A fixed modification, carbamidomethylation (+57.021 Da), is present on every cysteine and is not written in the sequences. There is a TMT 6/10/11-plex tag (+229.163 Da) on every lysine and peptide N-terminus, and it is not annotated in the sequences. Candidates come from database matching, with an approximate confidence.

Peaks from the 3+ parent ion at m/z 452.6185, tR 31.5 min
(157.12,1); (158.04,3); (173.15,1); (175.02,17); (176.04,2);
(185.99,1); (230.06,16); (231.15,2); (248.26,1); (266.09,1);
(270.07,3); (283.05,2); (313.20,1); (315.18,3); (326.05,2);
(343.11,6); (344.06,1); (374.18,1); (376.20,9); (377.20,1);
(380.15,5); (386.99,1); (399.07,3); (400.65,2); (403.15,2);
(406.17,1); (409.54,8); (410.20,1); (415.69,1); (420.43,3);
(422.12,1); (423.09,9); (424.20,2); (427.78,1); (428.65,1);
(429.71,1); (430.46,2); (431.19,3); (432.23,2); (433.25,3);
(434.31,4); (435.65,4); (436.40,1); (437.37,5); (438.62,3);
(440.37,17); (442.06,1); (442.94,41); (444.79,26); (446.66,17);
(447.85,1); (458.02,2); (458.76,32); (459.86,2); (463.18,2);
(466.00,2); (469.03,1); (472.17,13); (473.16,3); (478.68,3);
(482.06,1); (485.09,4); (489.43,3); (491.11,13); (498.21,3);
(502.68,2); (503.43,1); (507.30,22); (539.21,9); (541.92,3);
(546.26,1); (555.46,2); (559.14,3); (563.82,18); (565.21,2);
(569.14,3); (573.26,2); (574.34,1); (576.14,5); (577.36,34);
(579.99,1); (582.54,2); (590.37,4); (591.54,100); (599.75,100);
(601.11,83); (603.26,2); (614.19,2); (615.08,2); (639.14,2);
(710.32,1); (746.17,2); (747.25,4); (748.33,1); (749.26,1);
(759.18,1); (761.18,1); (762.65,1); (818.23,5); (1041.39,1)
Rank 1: LESKPPAR, probability 0.99
Mods: only the fixed ones
Chemical formula: C55[13C]8H108N14[15N]2O16
Mass error: -0.1 ppm
Matched intensity: 37%
Bond coverage: 4 of 7
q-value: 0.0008
Precursor neutral mass: 1354.834 Da
Order not shown by the fragments: L1-E2, P5-A7
Fragment annotation:
m/z 591.54: b7++
m/z 442.94: y6++
m/z 458.76: b4++
m/z 507.30: y7++ or b5++
m/z 175.02: y1
m/z 446.66: parent-H2O+++
m/z 440.37: y4
m/z 472.17: b2
m/z 423.09: y4-NH3
m/z 559.14: b3
m/z 158.04: y1-NH3
m/z 315.18: a1
m/z 473.16: b2 13C
m/z 326.05: y3-NH3
m/z 424.20: y4-NH3 13C

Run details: Species listed for the study: Homo sapiens and Mus musculus. Experimental condition: material: hippocampus; tmt channels: Ubqln2 knockout and wild type littermates mixed; method: TMT10-plex SPS-MS3, Orbitrap Fusion; fraction: 10. Digest: trypsin. Fragmentation technique: CID. Fragment masses are of low resolution, good to about 0.5 m/z.